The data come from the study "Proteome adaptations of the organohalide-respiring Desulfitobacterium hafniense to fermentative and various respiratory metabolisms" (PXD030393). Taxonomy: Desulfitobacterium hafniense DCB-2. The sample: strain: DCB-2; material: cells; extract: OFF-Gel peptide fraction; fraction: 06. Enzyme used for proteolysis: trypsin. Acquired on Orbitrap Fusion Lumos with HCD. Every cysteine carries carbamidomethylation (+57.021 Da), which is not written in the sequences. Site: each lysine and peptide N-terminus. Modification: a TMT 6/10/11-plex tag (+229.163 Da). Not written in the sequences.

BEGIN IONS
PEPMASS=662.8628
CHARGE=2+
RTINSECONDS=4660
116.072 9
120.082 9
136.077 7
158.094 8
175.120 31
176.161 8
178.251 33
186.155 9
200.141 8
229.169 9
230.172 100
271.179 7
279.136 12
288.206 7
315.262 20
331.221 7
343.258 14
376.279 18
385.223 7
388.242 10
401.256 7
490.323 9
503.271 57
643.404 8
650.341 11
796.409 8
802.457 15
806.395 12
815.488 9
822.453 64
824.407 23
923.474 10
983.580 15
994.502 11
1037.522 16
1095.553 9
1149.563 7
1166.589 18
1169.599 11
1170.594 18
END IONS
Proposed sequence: TGDFSSVNIR
Match confidence: 99%
Monoisotopic mass: 1323.6986 Da
Precursor error: +9.4 ppm
Explained intensity: 59%
Order not shown by the fragments: none
Identified fragments:
imm. F 120.082
y1-NH3 158.094
y1 175.120
whole tag 230.172
y2-NH3 271.179
y2 288.206
b1 331.221
y3-NH3 385.223
b2 388.242
b3 503.271
b4 650.341
a6 796.409
b6-H2O 806.395
y7 822.453
b6 824.407
b7 923.474
y9 994.502
b8 1037.522